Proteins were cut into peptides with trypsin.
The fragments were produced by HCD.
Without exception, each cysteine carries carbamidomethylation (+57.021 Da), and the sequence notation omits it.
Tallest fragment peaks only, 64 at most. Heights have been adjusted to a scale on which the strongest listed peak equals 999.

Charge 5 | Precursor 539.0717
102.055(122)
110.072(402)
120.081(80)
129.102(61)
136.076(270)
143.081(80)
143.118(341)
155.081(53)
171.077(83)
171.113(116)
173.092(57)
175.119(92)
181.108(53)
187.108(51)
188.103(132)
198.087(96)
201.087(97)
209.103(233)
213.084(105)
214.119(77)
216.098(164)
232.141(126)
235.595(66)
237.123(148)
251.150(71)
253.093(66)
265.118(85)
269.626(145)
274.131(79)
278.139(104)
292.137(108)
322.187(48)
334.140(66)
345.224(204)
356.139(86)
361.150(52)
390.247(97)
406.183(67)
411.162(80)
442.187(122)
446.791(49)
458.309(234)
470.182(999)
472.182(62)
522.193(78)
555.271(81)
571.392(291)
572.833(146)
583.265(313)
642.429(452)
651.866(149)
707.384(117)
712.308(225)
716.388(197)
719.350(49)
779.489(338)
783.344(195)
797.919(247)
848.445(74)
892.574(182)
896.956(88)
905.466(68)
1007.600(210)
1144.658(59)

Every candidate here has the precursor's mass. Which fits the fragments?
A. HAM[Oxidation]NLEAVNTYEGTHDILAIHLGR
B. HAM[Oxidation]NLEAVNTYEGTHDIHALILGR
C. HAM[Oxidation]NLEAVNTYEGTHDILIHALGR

B, HAM[Oxidation]NLEAVNTYEGTHDIHALILGR. The matched b and y ions number 23 for A, 26 for B and 23 for C.

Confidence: 0.99
Annotation:
- y1, 175.119
- y2, 232.141
- y3, 345.224
- y4, 458.309
- y5, 571.392
- y6, 642.429
- y7, 779.489
- y7^2+, 390.247
- y8, 892.574
- y8^2+, 446.791
- y9, 1007.600
- y10, 1144.658
- y10^2+, 572.833
- y12^2+, 651.866
- y13^2+, 716.388
- y14^2+, 797.919
- y15^2+, 848.445
- y16^2+, 905.466
- b2, 209.103
- b3, 356.139
- b4, 470.182
- b4^2+, 235.595
- b5, 583.265
- b5^2+, 292.137
- b6, 712.308
- b7, 783.344
- y13-18^2+, 707.384
- y16-17^2+, 896.956
- b4-64, 406.183
- b7-64, 719.350
- a2, 181.108
- a4, 442.187
- a5, 555.271
- internal-AV-28, 143.118
- internal-AV, 171.113
- internal-EA-28, 173.092
- internal-NT-28, 188.103
- internal-NT-18, 198.087
- internal-EA, 201.087
- internal-VN, 214.119
- internal-NT, 216.098
- internal-TY-28, 237.123
- internal-IH, 251.150
- internal-HD, 253.093
- internal-TY, 265.118
- internal-IHA, 322.187
- internal-GTHD, 411.162
- Imm-E, 102.055
- Imm-H, 110.072
- Imm-Y, 136.076